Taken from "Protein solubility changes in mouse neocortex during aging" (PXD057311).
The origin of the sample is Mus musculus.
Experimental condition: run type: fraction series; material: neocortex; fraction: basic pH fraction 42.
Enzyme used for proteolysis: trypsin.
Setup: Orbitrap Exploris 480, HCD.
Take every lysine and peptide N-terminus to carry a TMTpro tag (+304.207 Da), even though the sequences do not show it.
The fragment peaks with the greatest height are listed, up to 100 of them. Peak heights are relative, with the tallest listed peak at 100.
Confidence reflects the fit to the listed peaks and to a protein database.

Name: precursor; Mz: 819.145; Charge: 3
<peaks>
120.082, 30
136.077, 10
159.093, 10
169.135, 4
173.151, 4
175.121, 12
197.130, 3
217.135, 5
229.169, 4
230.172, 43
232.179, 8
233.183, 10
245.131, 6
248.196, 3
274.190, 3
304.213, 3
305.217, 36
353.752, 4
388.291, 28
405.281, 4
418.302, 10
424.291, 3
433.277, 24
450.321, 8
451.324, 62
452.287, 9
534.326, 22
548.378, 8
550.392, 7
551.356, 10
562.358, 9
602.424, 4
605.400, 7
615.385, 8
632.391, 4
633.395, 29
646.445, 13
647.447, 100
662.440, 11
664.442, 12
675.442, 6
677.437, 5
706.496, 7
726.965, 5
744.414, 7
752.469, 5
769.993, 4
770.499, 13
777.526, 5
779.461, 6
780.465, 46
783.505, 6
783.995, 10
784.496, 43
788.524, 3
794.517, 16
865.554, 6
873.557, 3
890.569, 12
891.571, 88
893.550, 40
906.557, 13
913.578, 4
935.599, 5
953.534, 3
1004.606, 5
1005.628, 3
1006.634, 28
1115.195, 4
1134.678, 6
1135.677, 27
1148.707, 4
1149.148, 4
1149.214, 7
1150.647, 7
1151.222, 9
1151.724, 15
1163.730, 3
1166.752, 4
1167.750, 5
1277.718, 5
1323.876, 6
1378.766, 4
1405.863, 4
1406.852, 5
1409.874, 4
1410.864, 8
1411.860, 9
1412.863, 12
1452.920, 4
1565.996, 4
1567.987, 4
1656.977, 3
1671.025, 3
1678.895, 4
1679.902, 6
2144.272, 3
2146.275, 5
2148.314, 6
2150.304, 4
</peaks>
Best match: FVLINWTGEGVNDVRK
Match confidence: near certain
Other possibilities: none in contention
Modifications: only the fixed ones; Backbone bonds with an ion: 10 of 15; Precursor neutral mass: 2454.413 Da; Residues whose order the peaks leave open: G8-D13
Fragment assignments:
mz,ion
451.324,y1+
304.213,y2++
706.496,y3+
353.752,y3++
1277.718,y9+
1378.766,y10+
1678.895,y12+
452.287,b1+
551.356,b2+
664.442,b3+
777.526,b4+
891.571,b5+
873.557,b5-H2O+
424.291,a1+
120.082,immonium F
159.093,immonium W
305.217,tag ion
1679.902,y12+ M+1